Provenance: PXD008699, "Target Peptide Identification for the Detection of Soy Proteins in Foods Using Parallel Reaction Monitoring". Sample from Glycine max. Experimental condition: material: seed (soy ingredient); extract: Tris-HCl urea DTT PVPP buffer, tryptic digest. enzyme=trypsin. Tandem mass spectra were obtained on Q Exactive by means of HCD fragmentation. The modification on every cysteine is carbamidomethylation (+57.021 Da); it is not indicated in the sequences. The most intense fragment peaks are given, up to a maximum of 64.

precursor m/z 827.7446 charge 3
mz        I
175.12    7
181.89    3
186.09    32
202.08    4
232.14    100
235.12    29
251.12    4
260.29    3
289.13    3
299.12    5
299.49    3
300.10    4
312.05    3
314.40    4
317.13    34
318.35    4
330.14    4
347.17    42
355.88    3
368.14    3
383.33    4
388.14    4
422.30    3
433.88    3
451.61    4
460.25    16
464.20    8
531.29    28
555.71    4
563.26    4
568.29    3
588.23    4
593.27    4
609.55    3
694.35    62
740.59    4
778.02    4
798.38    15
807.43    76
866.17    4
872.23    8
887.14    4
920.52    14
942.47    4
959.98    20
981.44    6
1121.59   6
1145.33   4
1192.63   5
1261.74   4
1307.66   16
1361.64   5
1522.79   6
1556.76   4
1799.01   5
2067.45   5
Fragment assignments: 175.12 (y1) | 186.09 (b2) | 202.08 (int NS) | 232.14 (y2) | 235.12 (int PH) | 289.13 (a3) | 299.12 (b3-H2O) | 300.10 (b3-NH3) | 317.13 (b3) | 330.14 (y3-NH3) | 347.17 (y3) | 388.14 (int N(+0.98)ANS) | 460.25 (y4) | 464.20 (b4) | 531.29 (y5) | 563.26 (b5) | 694.35 (y6) | 807.43 (y7) | 920.52 (y8) | 959.98 (y17^2+) | 1121.59 (y10) | 1192.63 (y11) | 1307.66 (y12)
Best candidate: NAMFVPHYTLN(+0.98)ANSIIYALN(+0.98)GR
Confidence: almost certain, 99%
PTMs: deamidation on N11 and deamidation on N20
Chemical formula: C112H169N29O33S
Monoisotopic mass: 2480.2158 Da
Residues the ladder does not order: N1-A2, P6-L10, N13-S14